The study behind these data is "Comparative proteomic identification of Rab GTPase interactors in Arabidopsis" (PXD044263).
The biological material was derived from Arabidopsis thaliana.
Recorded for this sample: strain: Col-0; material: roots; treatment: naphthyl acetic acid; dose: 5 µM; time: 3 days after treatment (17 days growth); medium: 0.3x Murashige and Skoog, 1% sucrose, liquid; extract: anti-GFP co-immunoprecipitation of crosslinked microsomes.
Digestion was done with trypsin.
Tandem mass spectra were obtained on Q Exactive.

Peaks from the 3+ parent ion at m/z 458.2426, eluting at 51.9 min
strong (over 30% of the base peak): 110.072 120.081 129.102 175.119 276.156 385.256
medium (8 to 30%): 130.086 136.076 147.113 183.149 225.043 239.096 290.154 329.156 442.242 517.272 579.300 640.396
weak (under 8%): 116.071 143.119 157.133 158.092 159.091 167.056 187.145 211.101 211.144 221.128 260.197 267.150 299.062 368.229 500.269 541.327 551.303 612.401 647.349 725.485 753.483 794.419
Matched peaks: 175.119 -> y1 +R, 385.256 -> y3 +PL, 647.349 -> y5 +FD, 794.419 -> y6 +F, 329.156 -> b3 +GRD, 442.242 -> b4 +L, 579.300 -> b5 +H, 290.154 -> b5++, 158.092 -> y1-NH3, 368.229 -> y3-NH3, 551.303 -> a5, 183.149 -> internal PL-CO, 211.144 -> internal PL, 110.072 -> imm(H), 120.081 -> imm(F)
Top hit: GRDLHFFDPLR, high, 99%
PTMs: none; Elemental formula: C63H93N19O16; Explained intensity: 60%; Cleavages seen: 6 of 10; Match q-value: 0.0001; Precursor neutral mass: 1371.706 Da; Stretches of unproven order: G1-D3, F7-D8, P9-L10